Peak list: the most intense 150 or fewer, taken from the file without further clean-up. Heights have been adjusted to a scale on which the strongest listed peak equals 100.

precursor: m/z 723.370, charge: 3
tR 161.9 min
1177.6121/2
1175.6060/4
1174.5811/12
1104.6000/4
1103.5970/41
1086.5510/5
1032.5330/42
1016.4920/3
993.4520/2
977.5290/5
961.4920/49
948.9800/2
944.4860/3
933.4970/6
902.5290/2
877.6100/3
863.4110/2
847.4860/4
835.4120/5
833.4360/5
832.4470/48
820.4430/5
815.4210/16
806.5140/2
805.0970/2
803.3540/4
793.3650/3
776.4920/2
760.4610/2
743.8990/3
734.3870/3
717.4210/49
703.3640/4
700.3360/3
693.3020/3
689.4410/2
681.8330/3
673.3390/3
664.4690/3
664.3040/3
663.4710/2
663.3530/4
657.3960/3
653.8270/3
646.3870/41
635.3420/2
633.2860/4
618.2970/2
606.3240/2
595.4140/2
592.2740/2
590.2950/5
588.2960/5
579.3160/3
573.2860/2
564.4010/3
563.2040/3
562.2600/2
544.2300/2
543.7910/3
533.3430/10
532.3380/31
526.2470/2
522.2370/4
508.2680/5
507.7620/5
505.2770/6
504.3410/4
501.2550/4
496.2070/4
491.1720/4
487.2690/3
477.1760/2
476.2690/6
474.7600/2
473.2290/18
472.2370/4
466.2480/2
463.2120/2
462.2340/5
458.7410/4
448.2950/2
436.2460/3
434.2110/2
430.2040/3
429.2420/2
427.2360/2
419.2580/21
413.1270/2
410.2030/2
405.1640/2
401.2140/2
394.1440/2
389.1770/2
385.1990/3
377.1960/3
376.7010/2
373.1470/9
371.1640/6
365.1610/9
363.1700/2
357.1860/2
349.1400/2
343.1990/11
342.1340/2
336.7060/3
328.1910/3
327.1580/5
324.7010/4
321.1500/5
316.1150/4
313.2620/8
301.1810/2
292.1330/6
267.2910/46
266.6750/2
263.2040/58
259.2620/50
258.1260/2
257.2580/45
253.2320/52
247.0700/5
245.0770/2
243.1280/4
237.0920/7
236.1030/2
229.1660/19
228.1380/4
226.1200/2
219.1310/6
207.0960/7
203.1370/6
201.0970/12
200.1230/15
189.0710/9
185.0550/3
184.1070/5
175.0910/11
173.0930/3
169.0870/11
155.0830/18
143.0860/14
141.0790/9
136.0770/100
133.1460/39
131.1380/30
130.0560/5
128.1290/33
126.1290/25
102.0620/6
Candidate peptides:
  (tmtpro)-NINADEAAAMGAVYQAAAL, probability 0.99
Mods: a TMTpro tag on the N-terminus
Elemental formula: C87[13C]7H151N23[15N]2O31S
Theoretical neutral mass: 2167.0904 Da
Cleavages seen: 9 of 18
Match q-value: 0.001
Measured neutral mass: 2167.088 Da
Termini: one end was not made by the enzyme
Residues whose order the peaks leave open: M10-A17, A18-L19
Assignments: 203.14 = y2, 419.26 = b1, 532.34 = b2, 646.39 = b3, 717.42 = b4, 832.45 = b5, 961.49 = b6, 1032.53 = b7, 1174.58 = b9, 815.42 = b5-17, 1086.55 = b8-17, 504.34 = a2, 933.50 = a6, 316.12 = internal-ADE, 462.23 = internal-AVYQ, 136.08 = imm Y, 126.13 = reporter ion, 128.13 = reporter ion, 131.14 = reporter ion, 133.15 = reporter ion, 533.34 = b2+i

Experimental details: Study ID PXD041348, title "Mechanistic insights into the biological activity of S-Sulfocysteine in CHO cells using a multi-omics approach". Derived from Cricetulus griseus. Sample details: run type: fraction series; strain: CHO-K1 GS; material: cells; extract: tryptic peptides, high pH reversed-phase fraction; fraction: fraction 2. Digestion enzyme: trypsin. Tandem mass spectra were obtained on timsTOF Pro.